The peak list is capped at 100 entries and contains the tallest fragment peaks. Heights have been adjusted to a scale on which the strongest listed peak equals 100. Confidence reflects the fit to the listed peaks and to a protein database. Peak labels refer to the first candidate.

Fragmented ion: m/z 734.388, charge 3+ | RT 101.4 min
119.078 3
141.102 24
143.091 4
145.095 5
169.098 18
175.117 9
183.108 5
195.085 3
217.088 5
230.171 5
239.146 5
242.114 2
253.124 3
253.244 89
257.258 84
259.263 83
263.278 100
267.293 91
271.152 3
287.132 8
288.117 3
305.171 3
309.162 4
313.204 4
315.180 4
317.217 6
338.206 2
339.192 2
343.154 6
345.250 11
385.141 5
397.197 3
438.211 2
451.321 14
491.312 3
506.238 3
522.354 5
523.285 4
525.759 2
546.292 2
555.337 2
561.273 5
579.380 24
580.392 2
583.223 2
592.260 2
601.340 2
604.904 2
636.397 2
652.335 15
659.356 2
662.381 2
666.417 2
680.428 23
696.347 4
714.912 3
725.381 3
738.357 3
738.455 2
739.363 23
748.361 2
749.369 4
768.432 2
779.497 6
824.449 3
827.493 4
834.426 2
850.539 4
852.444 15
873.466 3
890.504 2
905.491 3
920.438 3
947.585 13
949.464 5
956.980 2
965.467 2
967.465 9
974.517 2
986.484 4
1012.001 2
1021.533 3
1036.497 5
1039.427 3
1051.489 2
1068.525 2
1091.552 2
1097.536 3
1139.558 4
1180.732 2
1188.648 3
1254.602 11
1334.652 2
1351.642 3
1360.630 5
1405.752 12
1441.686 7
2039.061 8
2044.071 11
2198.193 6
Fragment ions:
451.321  y1 +K(+304.21)
522.354  y2 +A
579.380  y3 +G
680.428  y4 +T
779.497  y5 +V
850.539  y6 +A
947.585  y7 +P
523.285  b2 +(+304.21)-MS
652.335  b3 +E
739.363  b4 +S
852.444  b5 +L
967.465  b6 +D
1068.525  b7 +T
1139.558  b8 +A
1254.602  b9 +D
1351.642  b10 +P
834.426  b5-H2O
949.464  b6-H2O
824.449  a5
Top candidate: (+304.21)-MSESLDTADPAVTGAK(+304.21)
P(correct): 0.99
Chemical formula: C81[13C]14H159N19[15N]4O33S
Calculated monoisotopic mass: 2200.1542 Da
Intensity explained: 19%
Cleavages seen: 14 of 15
Measured neutral mass: 2200.142 Da
Order not fixed by the main ion series: M1-S2

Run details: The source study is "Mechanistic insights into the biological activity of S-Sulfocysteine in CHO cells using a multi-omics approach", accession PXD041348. Sample origin: Cricetulus griseus. Conditions of this sample: run type: fraction series; strain: CHO-K1 GS; material: cells; extract: tryptic peptides, high pH reversed-phase fraction; fraction: fraction 2. Cleavage enzyme: trypsin. Instrument used: timsTOF Pro.